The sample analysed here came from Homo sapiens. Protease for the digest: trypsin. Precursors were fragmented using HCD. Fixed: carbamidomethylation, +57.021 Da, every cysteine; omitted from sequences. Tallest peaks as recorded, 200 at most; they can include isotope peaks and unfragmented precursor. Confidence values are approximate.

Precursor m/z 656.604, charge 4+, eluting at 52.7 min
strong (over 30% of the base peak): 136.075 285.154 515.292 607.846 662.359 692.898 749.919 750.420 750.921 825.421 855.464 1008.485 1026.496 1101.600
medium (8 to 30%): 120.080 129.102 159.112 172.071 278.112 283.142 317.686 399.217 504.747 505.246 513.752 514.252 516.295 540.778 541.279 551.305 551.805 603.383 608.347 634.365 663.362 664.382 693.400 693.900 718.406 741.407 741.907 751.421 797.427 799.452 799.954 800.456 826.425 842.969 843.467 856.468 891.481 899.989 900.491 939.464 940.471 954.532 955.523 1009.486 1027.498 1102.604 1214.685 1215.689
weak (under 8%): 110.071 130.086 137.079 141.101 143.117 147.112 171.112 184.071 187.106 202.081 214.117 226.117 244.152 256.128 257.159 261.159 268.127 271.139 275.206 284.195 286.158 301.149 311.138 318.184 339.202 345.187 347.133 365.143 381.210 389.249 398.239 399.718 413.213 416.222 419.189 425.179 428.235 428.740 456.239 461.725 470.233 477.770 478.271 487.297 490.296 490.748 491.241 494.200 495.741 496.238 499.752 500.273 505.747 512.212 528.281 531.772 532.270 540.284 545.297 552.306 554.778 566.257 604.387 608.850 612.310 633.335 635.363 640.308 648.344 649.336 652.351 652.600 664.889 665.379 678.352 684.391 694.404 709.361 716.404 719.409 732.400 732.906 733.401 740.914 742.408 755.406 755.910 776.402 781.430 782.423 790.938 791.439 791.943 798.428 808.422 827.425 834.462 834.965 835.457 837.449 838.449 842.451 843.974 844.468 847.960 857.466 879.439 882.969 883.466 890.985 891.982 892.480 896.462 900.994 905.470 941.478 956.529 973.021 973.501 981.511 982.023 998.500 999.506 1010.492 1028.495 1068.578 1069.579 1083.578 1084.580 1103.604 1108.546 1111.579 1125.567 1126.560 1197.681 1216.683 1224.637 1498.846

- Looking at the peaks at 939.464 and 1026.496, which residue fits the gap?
  Gap of 87.032 observed, consistent with residue mass 87.032 for serine (S).

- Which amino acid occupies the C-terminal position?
  Lysine, K.

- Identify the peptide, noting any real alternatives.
    STRAVFYNSVNGIIFVHDLTNKK (0.99)

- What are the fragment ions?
  147.112  y1
275.206  y2
389.249  y3
490.296  y4
603.383  y5
718.406  y6
855.464  y7
428.235  y7²⁺
954.532  y8
477.770  y8²⁺
1101.600  y9
551.305  y9²⁺
1214.685  y10
607.846  y10²⁺
664.382  y11²⁺
692.898  y12²⁺
749.919  y13²⁺
799.452  y14²⁺
842.969  y15²⁺
899.989  y16²⁺
345.187  b3
416.222  b4
515.292  b5
662.359  b6
825.421  b7
413.213  b7²⁺
939.464  b8
470.233  b8²⁺
1026.496  b9
513.752  b9²⁺
1125.567  b10
129.102  y1-H2O
130.086  y1-NH3
837.449  y7-H2O
684.391  y12-NH3²⁺
740.914  y13-H2O²⁺
741.407  y13-NH3²⁺
790.938  y14-NH3²⁺
834.462  y15-NH3²⁺
890.985  y16-H2O²⁺
891.481  y16-NH3²⁺
461.725  b8-NH3²⁺
1008.485  b9-H2O
504.747  b9-H2O²⁺
1108.546  b10-NH3
554.778  b10-NH3²⁺
640.308  b12-NH3²⁺
487.297  a5
634.365  a6
797.427  a7
998.500  a9
652.351  prec-NH3⁴⁺
143.117  int(AV-CO)
159.112  int(SV-CO)
171.112  int(AV)
172.071  int(NG)
184.071  int(NS-H2O)
187.106  int(SV)
202.081  int(NS)
214.117  int(VN)
261.159  int(IF)
271.139  int(VNG)
278.112  int(YN)
283.142  int(FY-CO)
284.195  int(GII)
285.154  int(NGI)
301.149  int(NSV)
311.138  int(FY)
347.133  int(YNS-H2O)
365.143  int(YNS)
398.239  int(NGII)
425.179  int(FYN)
512.212  int(FYNS)
110.071  H immonium
120.080  F immonium
136.075  Y immonium
137.079  Y immonium iso1
286.158  int(NGI) iso1
428.740  y7²⁺ iso1
478.271  y8²⁺ iso1
505.246  b9-H2O²⁺ iso1
505.747  b9-H2O²⁺ iso2
514.252  b9²⁺ iso1
516.295  b5 iso1
551.805  y9²⁺ iso1
552.306  y9²⁺ iso2
604.387  y5 iso1
608.347  y10²⁺ iso1
608.850  y10²⁺ iso2
635.363  a6 iso1
652.600  prec-NH3⁴⁺ iso1
663.362  b6 iso1
664.889  y11²⁺ iso1
693.400  y12²⁺ iso1
693.900  y12²⁺ iso2
694.404  y12²⁺ iso3
719.409  y6 iso1
741.907  y13-NH3²⁺ iso1
742.408  y13-NH3²⁺ iso2
750.420  y13²⁺ iso1
750.921  y13²⁺ iso2
751.421  y13²⁺ iso3
791.439  y14-NH3²⁺ iso1
791.943  y14-NH3²⁺ iso2
798.428  a7 iso1
799.954  y14²⁺ iso1
800.456  y14²⁺ iso2
826.425  b7 iso1
827.425  b7 iso2
834.965  y15-NH3²⁺ iso1
843.467  y15²⁺ iso1
843.974  y15²⁺ iso2
856.468  y7 iso1
857.466  y7 iso2
891.982  y16-NH3²⁺ iso1
892.480  y16-NH3²⁺ iso2
900.491  y16²⁺ iso1
900.994  y16²⁺ iso2
940.471  b8 iso1
941.478  b8 iso2
999.506  a9 iso1
1009.486  b9-H2O iso1
1010.492  b9-H2O iso2
1027.498  b9 iso1
1028.495  b9 iso2
1102.604  y9 iso1
1103.604  y9 iso2
1215.689  y10 iso1
1216.683  y10 iso2